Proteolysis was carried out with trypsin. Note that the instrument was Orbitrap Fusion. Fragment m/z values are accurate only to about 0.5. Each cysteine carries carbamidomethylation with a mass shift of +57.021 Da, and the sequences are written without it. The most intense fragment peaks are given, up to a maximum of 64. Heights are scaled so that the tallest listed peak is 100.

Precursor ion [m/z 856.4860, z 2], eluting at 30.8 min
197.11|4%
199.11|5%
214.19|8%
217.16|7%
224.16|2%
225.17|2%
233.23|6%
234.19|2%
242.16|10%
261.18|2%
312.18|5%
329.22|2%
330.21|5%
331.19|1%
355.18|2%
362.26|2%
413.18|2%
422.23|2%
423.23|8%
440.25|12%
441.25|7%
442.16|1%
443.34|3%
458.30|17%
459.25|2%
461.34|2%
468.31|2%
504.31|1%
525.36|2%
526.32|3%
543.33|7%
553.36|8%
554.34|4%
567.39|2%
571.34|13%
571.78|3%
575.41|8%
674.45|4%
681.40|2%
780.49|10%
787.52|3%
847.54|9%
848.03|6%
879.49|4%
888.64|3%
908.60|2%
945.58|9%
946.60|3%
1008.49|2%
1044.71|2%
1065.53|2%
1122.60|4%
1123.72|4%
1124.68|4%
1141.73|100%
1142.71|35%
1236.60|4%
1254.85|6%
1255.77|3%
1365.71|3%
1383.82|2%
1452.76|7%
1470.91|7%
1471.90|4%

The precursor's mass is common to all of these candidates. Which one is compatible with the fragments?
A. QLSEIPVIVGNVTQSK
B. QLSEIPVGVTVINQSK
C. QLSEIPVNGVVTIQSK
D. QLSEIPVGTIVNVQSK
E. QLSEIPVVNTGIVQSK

QLSEIPVGTIVNVQSK, labeled D. Totals of matched b and y ions: 12 for A, 15 for B, 12 for C, 17 for D and 13 for E.

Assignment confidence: 99%
Marked peaks:
214.19,a2
217.16,y2-NH3
224.16,b2-H2O
242.16,b2
312.18,b3-NH3
329.22,b3
362.26,y3
440.25,b4-H2O
443.34,y4-H2O
458.30,b4
459.25,b4 iso1
461.34,y4
543.33,a5
553.36,b5-H2O
571.34,b5
575.41,y5
674.45,y6
787.52,y7
847.54,prec-H2O^2+
888.64,y8
945.58,y9
946.60,y9 iso1
1141.73,y11
1142.71,y11 iso1
1254.85,y12
1255.77,y12 iso1
1470.91,y14
1471.90,y14 iso1